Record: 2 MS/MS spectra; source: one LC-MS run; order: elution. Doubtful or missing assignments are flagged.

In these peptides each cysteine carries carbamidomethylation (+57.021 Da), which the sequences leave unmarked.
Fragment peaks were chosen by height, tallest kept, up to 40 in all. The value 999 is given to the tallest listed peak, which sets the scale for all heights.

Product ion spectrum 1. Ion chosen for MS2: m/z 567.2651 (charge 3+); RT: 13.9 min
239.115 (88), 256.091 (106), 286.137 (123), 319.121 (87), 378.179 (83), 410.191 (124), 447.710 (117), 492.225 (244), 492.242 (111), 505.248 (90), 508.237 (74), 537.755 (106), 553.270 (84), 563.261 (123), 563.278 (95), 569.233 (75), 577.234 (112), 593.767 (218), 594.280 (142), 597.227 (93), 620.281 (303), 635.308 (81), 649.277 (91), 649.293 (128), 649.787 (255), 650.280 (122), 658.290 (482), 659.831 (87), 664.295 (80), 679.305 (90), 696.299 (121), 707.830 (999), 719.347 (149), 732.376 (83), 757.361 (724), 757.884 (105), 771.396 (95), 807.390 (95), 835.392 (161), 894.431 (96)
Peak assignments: 378.179 (y(3)) | 492.225 (y(5)) | 563.261 (y(6)) | 620.281 (y(7)) | 719.347 (y(8)) | 593.767 (y(12)²⁺) | 658.290 (y(13)²⁺) | 707.830 (y(14)²⁺) | 757.361 (y(15)²⁺) | 286.137 (b(3)) | 649.277 (y(13)-H2O²⁺) | 649.787 (y(13)-NH3²⁺) | 239.115 (int TH)
Peptide call: GEVVEN[Deamidated]THNVGAGGCAK
Confidence: 0.55
Close rivals: GEVVENTHN[Deamidated]VGAGGCAK (0.40)

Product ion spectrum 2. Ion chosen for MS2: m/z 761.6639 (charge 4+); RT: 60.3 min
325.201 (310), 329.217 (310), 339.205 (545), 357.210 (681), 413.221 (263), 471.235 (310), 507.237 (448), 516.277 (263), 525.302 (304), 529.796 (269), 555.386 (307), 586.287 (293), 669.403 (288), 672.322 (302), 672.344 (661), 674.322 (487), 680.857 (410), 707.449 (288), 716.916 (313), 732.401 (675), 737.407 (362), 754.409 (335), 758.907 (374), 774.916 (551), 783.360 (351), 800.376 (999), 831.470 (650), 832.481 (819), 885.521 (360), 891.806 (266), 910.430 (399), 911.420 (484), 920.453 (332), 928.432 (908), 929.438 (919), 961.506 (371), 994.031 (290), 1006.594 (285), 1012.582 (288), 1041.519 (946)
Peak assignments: 672.322 (y(6)) | 800.376 (y(7)) | 928.432 (y(8)) | 1041.519 (y(9)) | 357.210 (b(4)) | 961.506 (b(10)) | 783.360 (y(7)-NH3) | 910.430 (y(8)-H2O) | 911.420 (y(8)-NH3) | 920.453 (y(17)-NH3²⁺) | 339.205 (b(4)-H2O) | 329.217 (a(4)) | 929.438 (y(8)+i)
Peptide call: GSVLVN[Deamidated]GHPVLLPFSQSGVLIQQSSSYTK
Confidence: 0.55

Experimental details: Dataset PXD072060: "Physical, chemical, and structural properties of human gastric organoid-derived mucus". The study covers Homo sapiens and Sus scrofa domesticus. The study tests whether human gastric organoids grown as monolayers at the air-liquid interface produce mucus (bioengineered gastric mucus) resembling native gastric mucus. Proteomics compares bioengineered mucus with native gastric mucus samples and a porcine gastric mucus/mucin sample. Protein cleavage by trypsin. The instrument used was Bruker Daltonics timsTOF series.